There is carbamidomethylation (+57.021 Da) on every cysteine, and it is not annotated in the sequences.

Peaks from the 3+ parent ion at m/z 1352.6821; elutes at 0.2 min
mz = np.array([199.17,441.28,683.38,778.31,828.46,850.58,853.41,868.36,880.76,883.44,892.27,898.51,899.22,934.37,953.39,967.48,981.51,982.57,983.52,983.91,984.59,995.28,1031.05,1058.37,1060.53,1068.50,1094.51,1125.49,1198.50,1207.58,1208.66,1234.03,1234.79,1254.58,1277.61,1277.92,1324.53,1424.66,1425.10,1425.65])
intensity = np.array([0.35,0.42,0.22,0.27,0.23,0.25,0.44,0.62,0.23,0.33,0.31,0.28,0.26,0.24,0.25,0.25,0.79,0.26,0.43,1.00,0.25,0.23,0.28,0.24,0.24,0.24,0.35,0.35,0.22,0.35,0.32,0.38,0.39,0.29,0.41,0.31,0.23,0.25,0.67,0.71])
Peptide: IIPTLEEGLQLPSPTATSQ(deam)LPLESDAVECLNYQHYK
Confidence in the match: 60%
Not ruled out: IIPTLEEGLQLPSPTATSQLPLESDAVECLNYQHYK as its M+1 isotope (15%)
Labelled peaks under the best match:
* 199.17 = a2
* 778.31 = b7-18
* 853.41 = b8
* 983.52 = y16^2
* 1031.05 = y27^3
* 1068.50 = y28^3
* 1094.51 = b10 or b21^2
* 1125.49 = y8
* 1198.50 = y20^2
* 1207.58 = b11
* 1208.66 = b11 iso1
* 1234.03 = y21^2
* 1254.58 = y9
* 1277.61 = y34^3
* 1324.53 = y23-18^2 or y23-17^2
* 1424.66 = y11
* 1425.65 = y25^2

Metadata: Sample source (organism): Homo sapiens. Enzyme used for proteolysis: trypsin. Peptides were fragmented with HCD and the spectra were recorded on Orbitrap Fusion Lumos. Fragments were measured at unit resolution, so match them within 0.5 m/z.